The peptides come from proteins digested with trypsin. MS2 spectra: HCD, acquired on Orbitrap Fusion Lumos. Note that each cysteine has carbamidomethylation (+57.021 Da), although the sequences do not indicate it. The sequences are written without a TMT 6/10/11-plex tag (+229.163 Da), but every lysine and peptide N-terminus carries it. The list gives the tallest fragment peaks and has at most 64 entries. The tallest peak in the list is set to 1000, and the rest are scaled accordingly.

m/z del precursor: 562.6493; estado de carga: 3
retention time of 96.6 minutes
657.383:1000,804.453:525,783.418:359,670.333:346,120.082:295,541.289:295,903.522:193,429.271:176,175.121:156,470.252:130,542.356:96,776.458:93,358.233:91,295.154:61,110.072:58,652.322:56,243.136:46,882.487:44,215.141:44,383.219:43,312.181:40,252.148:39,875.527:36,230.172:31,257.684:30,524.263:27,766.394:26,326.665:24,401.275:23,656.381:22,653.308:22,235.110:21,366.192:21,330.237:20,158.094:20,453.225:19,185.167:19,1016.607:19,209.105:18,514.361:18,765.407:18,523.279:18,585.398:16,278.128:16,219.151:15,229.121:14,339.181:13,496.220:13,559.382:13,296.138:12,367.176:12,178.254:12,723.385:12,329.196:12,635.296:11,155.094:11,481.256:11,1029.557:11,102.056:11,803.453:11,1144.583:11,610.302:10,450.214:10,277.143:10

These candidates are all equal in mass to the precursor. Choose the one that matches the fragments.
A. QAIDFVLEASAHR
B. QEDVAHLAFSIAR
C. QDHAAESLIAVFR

QAIDFVLEASAHR, candidate A. Matching the b and y ions to the spectrum gives 17 for A, 2 for B and 2 for C.

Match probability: 0.99
Peak assignments:
175.121,y1+
312.181,y2+
383.219,y3+
470.252,y4+
541.289,y5+
670.333,y6+
783.418,y7+
882.487,y8+
1029.557,y9+
1144.583,y10+
358.233,b1+
429.271,b2+
542.356,b3+
657.383,b4+
804.453,b5+
903.522,b6+
1016.607,b7+
158.094,y1-NH3+
295.154,y2-NH3+
366.192,y3-NH3+
453.225,y4-NH3+
523.279,y5-H2O+
524.263,y5-NH3+
652.322,y6-H2O+
653.308,y6-NH3+
326.665,y6-H2O++
765.407,y7-H2O+
766.394,y7-NH3+
330.237,a1+
401.275,a2+
514.361,a3+
776.458,a5+
875.527,a6+
209.105,internal AH
215.141,internal LE-CO
229.121,internal ID
243.136,internal LE
278.128,internal SAH-H2O
296.138,internal SAH
367.176,internal ASAH
102.056,imm. E
110.072,imm. H
120.082,imm. F
230.172,intact tag